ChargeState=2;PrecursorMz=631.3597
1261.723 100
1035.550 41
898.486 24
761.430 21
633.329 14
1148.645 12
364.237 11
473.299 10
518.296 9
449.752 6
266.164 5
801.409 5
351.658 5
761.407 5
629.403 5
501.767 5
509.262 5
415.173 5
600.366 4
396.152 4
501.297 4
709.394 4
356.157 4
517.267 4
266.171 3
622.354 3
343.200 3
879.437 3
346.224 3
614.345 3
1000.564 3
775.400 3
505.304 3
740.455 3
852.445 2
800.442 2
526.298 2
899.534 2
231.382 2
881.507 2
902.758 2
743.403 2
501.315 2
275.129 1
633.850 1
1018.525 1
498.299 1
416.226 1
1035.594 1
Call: LLHHKELESR
Certainty: very high, 99%
Intensity explained: 41%
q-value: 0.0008
Observed mass: 1260.705 Da
Order taken from the database: E6-E8, S9-R10
Ions assigned:
346.224: b3-H2O
364.237: b3
449.752: y7(2+)
473.299: a4
501.297: b4
509.262: y8-H2O(2+)
622.354: precursor-H2O(2+)
629.403: b5
633.329: y5
743.403: y6-H2O
761.407: y6
898.486: y7
1000.564: b8
1018.525: y8-NH3
1035.550: y8
1148.645: y9

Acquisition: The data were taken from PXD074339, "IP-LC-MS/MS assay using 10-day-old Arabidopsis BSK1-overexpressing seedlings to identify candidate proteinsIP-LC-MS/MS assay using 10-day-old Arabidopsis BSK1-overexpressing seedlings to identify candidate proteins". Organism: Arabidopsis thaliana. Sample details: material: seedlings; time: 10 days; extract: anti-GFP immunoprecipitation. Cleaved with trypsin. Fragmentation was carried out by CID, with timsTOF Pro as the instrument.